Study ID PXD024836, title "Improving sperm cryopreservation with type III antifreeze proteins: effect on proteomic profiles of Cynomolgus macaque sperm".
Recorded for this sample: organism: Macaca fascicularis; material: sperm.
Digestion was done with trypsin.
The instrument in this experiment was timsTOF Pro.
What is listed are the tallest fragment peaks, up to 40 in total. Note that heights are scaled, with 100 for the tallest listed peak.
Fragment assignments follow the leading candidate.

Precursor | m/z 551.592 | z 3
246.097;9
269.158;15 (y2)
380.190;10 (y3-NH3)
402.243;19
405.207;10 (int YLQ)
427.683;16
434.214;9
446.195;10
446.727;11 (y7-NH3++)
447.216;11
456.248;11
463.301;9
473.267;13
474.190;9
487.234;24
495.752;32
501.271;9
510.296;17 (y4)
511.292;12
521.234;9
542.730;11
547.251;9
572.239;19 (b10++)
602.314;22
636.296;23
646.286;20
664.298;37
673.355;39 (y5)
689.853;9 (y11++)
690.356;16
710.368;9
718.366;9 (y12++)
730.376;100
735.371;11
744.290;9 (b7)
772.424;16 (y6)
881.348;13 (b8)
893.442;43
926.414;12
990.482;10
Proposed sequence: GC(+57.02)GPEKDHVYLQLH
Confidence: 99%
Modified residues: carbamidomethylation on C2
Monoisotopic mass: 1651.7777 Da
Explained intensity: 25%
Bonds covered: 7 of 13
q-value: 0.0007
Observed mass: 1651.754 Da